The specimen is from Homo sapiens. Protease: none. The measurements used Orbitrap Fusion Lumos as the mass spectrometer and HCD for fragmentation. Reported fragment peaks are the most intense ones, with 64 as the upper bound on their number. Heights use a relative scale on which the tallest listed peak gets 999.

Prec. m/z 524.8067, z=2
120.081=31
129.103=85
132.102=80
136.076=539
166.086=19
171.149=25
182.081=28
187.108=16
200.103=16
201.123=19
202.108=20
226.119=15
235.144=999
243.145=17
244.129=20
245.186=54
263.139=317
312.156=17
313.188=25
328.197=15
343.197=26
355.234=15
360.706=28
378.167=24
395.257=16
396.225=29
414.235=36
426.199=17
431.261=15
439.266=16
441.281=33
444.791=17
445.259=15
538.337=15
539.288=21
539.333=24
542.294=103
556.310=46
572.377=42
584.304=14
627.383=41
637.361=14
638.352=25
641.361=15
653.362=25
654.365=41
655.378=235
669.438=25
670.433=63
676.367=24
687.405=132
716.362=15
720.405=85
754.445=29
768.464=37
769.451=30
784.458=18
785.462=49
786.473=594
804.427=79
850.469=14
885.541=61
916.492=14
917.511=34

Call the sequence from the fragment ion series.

At charge 2+, a precursor m/z of 524.8067 gives a neutral mass of 1047.599 Da.

Stepping through the y ions from the C-terminus, beginning from water plus a proton (19.018):
y1 132.102: +113.084 = L/I
y2 245.186: +113.084 = L/I
y? 572.377: +327.191 = a gap of unknown composition
y? 687.405: +115.028 = D
y? 786.473: +99.068 = V
y? 885.541: +99.068 = V
Gap between the last y ion and the whole peptide (MH+): 163.07 = Y

b series, read from the N-terminus, beginning at a proton (1.007):
b2 263.139: +262.132 = a gap that could be V + Y
b? 676.367: +413.228 = a gap of unknown composition
b? 804.427: +128.060 = Q
b? 917.511: +113.084 = L/I
MH+ less water exceeds the last b ion by 113.08, corresponding to L/I

From b 676.367, y 572.377 and the neutral mass: 199.13 = a gap that could be A + K

Together the steps give YVVD[gap 199.13]QLL, with each open stretch written as its mass. Any L could be I.

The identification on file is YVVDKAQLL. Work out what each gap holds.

199.13 Da is KA, whose residues add up to 199.132.
Total: 1047.596 Da calculated, 1047.599 Da from the precursor.

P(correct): 0.99
Ion assignments:
y1: 132.10
y2: 245.19
y5: 572.38
y6: 687.41
y7: 786.47
y8: 885.54
b2: 263.14
b6: 676.37
b7: 804.43
b8: 917.51
y3-H2O: 355.23
y7-H2O: 768.46
y7-NH3: 769.45
a2: 235.14
internal AQ: 200.10
internal DK: 244.13
internal AQL: 313.19
internal KAQ: 328.20
internal VDK: 343.20
internal VDKA: 414.24
internal KAQL: 441.28
immonium Y: 136.08